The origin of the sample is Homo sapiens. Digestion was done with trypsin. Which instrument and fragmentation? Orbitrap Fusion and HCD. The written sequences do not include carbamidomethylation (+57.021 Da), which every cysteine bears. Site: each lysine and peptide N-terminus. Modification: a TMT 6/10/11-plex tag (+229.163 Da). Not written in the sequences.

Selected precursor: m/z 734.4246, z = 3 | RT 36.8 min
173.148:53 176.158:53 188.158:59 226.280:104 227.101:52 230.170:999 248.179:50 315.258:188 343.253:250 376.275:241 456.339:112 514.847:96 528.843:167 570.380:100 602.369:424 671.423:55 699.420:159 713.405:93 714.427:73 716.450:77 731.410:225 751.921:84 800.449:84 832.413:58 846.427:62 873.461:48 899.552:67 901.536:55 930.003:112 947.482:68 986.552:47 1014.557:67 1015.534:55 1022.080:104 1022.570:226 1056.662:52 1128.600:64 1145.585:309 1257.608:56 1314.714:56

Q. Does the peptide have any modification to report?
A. No reportable modification.

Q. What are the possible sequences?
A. ILNEKPTTDEPEK
Estimated confidence: near certain, 99%

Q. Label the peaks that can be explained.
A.
376.275: y1+ +K
602.369: y3+ +PE
731.410: y4+ +E
846.427: y5+ +D
947.482: y6+ +T
1145.585: y8+ +PT
751.921: y9++ +K
873.461: y11++ +NE
930.003: y12++ +L
343.253: b1+ +I
456.339: b2+ +L
570.380: b3+ +N
699.420: b4+ +E
1056.662: b5+ +K
528.843: b5++
800.449: b10++
713.405: y4-H2O+
315.258: a1+
671.423: a4+
227.101: internal-EP
714.427: internal-LNEK
230.170: intact tag

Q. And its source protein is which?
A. STE20-like serine/threonine-protein kinase (SLK, Q9H2G2), residues 380 to 392.

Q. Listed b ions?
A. b1, b2, b3, b4, b5 and b10.

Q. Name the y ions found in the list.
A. y1, y3, y4, y5, y6, y8, y9, y11 and y12.

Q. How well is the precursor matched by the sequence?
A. Against the calculated m/z of 734.4259, the error is -1.8 ppm.